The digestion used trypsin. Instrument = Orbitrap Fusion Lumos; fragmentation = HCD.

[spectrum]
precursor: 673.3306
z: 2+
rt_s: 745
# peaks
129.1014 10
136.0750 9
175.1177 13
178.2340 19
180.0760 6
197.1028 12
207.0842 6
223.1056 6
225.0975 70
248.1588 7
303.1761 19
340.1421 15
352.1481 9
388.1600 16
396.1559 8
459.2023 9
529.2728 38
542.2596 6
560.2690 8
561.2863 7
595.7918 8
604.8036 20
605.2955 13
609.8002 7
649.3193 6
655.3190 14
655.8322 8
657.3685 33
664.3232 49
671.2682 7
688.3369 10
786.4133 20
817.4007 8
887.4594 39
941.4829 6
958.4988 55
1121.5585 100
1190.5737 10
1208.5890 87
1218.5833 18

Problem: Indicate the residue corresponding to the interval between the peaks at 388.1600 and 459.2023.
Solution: The peaks are 71.0423 apart, matching alanine (A) with residue mass 71.0371.

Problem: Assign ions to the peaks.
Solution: 1121.5585 [y10]; 1208.5890 [y11]; 225.0975 [b2]; 958.4988 [y9]; 664.3232 [parent-18^2+]; 887.4594 [y8]; 529.2728 [y5]; 657.3685 [y6]; 604.8036 [y11^2+]; 786.4133 [y7]; 303.1761 [y3]; 388.1600 [b3]; 175.1177 [y1]; 197.1028 [a2]; 1190.5737 [y11-18]; 136.0750 [Y immonium]; 459.2023 [b4]; 595.7918 [y11-18^2+]; 671.2682 [b6-18]; 561.2863 [y10^2+]; 207.0842 [b2-18]; 941.4829 [y9-17]

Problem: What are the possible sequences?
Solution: {"HSYATEKPEGAR": "confident, 99%"}